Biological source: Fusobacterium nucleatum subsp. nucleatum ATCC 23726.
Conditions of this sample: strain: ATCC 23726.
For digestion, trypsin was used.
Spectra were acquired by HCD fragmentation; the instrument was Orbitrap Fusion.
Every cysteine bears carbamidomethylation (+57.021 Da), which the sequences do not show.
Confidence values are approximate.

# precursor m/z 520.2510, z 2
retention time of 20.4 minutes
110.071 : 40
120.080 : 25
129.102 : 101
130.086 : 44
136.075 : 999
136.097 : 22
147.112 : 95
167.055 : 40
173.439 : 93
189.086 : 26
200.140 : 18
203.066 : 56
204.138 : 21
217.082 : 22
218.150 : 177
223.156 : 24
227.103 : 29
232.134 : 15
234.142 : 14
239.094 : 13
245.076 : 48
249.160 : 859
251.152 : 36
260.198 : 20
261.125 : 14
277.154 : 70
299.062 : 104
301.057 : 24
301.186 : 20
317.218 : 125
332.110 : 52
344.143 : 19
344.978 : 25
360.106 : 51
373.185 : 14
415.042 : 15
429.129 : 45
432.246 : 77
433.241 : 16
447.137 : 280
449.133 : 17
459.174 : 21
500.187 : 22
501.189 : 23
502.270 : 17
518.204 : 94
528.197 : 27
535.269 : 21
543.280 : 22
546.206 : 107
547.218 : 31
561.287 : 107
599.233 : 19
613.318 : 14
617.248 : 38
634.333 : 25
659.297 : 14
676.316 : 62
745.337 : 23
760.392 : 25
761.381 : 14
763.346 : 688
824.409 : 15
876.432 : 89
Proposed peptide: YISDEDVAK
Confidence: firm, 99%
Explained intensity: 77%; Bond coverage: 8 of 8; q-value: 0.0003; From protein: Dihydrofolate synthase/folylpolyglutamate synthase (folC, D5RA58); Measured neutral mass: 1038.487 Da; Order not fixed by the main ion series: none
Fragment ions:
110.071 : 40 ?
120.080 : 25 ?
129.102 : 101 y1-H2O
130.086 : 44 y1-NH3
136.075 : 999 Y immonium
136.097 : 22 ?
147.112 : 95 y1
167.055 : 40 ?
173.439 : 93 ?
189.086 : 26 ?
200.140 : 18 y2-H2O
203.066 : 56 internal SD
204.138 : 21 ?
217.082 : 22 internal DE-CO
218.150 : 177 y2
223.156 : 24 ?
227.103 : 29 ?
232.134 : 15 ?
234.142 : 14 ?
239.094 : 13 ?
245.076 : 48 internal DE
249.160 : 859 a2
251.152 : 36 ?
260.198 : 20 ?
261.125 : 14 ?
277.154 : 70 b2
299.062 : 104 ?
301.057 : 24 ?
301.186 : 20 ?
317.218 : 125 y3
332.110 : 52 internal SDE
344.143 : 19 internal EDV
344.978 : 25 ?
360.106 : 51 internal DED
373.185 : 14 ?
415.042 : 15 ?
429.129 : 45 ?
432.246 : 77 y4
433.241 : 16 ?
447.137 : 280 internal SDED
449.133 : 17 ?
459.174 : 21 internal DEDV
500.187 : 22 ?
501.189 : 23 ?
502.270 : 17 ?
518.204 : 94 ?
528.197 : 27 ?
535.269 : 21 ?
543.280 : 22 y5-H2O
546.206 : 107 ?
547.218 : 31 ?
561.287 : 107 y5
599.233 : 19 ?
613.318 : 14 ?
617.248 : 38 ?
634.333 : 25 ?
659.297 : 14 ?
676.316 : 62 y6
745.337 : 23 y7-H2O
760.392 : 25 ?
761.381 : 14 ?
763.346 : 688 y7
824.409 : 15 ?
876.432 : 89 y8